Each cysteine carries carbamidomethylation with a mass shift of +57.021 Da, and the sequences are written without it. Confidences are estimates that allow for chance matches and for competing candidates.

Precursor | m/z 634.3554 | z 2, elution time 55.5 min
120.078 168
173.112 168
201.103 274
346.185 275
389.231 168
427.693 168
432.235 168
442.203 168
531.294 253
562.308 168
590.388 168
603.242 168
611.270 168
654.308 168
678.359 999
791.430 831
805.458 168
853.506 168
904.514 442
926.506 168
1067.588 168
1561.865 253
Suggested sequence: LSYILFVQER
Estimated probability: 99%
Alternatives: -
Mods: none
Elemental formula: C60H94N14O16
Monoisotopic mass: 1266.6972 Da
Bond coverage: 5 of 9
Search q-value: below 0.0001
Protein match: Glycerol-3-phosphate acyltransferase 1, mitochondrial (Gpam, Q61586)
Taxon: Mus musculus
Residues the ladder does not order: L1-S2, V7-R10
Assignments: 120.078 immonium F, 531.294 y4, 678.359 y5, 791.430 y6, 904.514 y7, 1067.588 y8

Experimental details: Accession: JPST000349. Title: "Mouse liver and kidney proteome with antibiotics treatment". Sample species: Mus musculus. Proteolysis: trypsin. MS used: TripleTOF 5600.